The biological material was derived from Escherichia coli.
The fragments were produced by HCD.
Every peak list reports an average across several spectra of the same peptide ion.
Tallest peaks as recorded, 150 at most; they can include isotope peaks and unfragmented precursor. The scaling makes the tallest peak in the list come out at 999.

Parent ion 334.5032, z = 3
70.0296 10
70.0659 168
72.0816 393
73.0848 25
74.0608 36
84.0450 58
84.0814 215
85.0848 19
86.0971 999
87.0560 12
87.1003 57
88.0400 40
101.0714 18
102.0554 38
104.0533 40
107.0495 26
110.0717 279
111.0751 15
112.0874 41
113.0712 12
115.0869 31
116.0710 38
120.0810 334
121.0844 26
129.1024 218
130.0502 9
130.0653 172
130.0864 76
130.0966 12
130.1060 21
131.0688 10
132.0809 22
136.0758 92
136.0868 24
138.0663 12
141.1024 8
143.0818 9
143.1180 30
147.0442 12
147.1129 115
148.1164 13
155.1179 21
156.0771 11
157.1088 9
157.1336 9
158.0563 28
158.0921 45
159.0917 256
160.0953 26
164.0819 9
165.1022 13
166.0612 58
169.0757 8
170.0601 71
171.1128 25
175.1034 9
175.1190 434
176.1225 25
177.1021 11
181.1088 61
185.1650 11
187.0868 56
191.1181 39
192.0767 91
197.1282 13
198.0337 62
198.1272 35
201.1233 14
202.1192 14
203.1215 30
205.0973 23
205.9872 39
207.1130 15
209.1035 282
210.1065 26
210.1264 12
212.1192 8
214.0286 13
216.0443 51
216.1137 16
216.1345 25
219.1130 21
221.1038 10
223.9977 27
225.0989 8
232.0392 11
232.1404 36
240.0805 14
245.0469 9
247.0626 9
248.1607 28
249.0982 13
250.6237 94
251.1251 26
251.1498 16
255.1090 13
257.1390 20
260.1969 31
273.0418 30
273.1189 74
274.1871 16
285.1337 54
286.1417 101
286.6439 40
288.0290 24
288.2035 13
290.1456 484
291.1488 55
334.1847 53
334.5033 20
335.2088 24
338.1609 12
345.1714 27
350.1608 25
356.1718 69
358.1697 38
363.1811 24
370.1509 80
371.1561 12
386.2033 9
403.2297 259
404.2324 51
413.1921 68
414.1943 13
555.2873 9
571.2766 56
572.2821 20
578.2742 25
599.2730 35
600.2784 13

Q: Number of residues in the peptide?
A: Length: 8 residues.

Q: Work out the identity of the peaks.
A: 86.0971: imm L/I | 87.1003: imm L/I 13C | 88.0400: imm D | 110.0717: imm H | 111.0751: imm H 13C | 112.0874: imm R-17 | 120.0810: imm F | 121.0844: imm F 13C | 157.1088: y1-18 | 158.0921: y1-17 | 159.0917: imm W | 160.0953: imm W 13C | 175.1190: y1 | 176.1225: y1 13C | 177.1021: internal FG-28 | 181.1088: a2 | 202.1192: y3^2+ | 205.0973: internal FG | 209.1035: b2 | 210.1065: b2 13C | 216.1137: y5^3+ | 257.1390: internal HF-28 | 273.1189: y2-17 | 285.1337: internal HF | 290.1456: y2 | 291.1488: y2 13C | 334.5033: prec^3+ | 338.1609: b3-18 | 356.1718: b3 | 386.2033: y3-17 | 403.2297: y3 | 404.2324: y3 13C | 413.1921: b4 | 414.1943: b4 13C | 571.2766: a5 | 572.2821: a5 13C | 599.2730: b5 | 600.2784: b5 13C

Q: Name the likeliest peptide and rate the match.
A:
1. AHFGWIDR: very high